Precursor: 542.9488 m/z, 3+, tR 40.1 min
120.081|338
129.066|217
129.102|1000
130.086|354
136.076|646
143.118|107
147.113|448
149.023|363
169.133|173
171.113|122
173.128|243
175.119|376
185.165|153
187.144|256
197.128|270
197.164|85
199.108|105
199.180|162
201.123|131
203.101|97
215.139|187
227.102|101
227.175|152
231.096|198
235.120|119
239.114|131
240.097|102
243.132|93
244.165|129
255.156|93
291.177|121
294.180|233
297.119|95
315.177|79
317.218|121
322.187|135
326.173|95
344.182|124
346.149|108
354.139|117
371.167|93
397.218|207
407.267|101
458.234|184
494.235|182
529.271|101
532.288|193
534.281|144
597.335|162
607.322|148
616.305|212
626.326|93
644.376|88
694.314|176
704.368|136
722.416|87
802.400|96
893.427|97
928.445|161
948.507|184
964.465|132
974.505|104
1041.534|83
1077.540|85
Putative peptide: QQPPVIASSNAHHGLA
Confidence in the match: very likely
Calculated mass: 1625.8274 Da
Intensity explained: 10%
Backbone bonds with an ion: 5 of 15
Precursor neutral mass: 1625.825 Da
Termini: one end was not made by the enzyme
Ion assignments: 397.218 [y4], 532.288 [b5-H2O], 534.281 [y5], 964.465 [y10], 239.114 [b2-H2O], 240.097 [b2-NH3], 893.427 [y9], 1077.540 [y11]

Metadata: Material from Schistosoma mansoni was analysed. Recorded for this sample: material: male head; time: adult, 45 days after mouse infection; sex: male. Proteins were digested with trypsin.